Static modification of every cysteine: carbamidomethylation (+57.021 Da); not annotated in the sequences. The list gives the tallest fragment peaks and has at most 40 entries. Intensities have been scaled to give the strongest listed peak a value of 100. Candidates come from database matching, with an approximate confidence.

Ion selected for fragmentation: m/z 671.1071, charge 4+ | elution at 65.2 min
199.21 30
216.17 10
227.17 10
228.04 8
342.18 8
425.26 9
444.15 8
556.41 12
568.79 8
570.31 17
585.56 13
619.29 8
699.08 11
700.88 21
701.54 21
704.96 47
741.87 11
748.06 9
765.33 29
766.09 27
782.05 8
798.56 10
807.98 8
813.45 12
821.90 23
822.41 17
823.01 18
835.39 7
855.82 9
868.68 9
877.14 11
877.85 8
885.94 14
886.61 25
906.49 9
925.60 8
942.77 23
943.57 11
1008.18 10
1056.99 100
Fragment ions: y5 556.41 | y10++ 568.79 | y11++ 619.29 | y12++ 700.88 | y13++ 765.33 | y14++ 821.90 | y15++ 885.94 | y16++ 942.77 | y17++ 1008.18 | y18++ 1056.99 | y18+++ 704.96 | b2 227.17 | b5 570.31 | b7 798.56 | y15-H2O++ 877.14 | a2 199.21 | b4-NH3 or y7++ 425.26
Proposed peptide: LLNTQPMLQLEYTATDRHPQALK
Confidence: very high
Other possibilities: n/a
Modifications: none | Formula: C118H193N33O36S | Monoisotopic mass: 2680.4007 Da | Precursor mass error: -0.5 ppm | Share of listed intensity explained: 58% | Bond coverage: 11 of 22 | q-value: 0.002 | Organism: Mus musculus | Order not shown by the fragments: N3-Q5, A14-H18, P19-K23

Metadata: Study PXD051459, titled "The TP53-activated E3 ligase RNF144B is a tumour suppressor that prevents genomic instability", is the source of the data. Sample origin: Mus musculus. Recorded for this sample: material: oncogene-expressing (E1A, HRas G12V) mouse embryonic fibroblasts; genotype: Rnf144b knockdown (shRNA); medium: DMEM with 10% FBS. Enzymatic digestion was performed using trypsin. Note that the data were acquired on Orbitrap Eclipse with HCD fragmentation. Fragment m/z values are accurate only to about 0.5.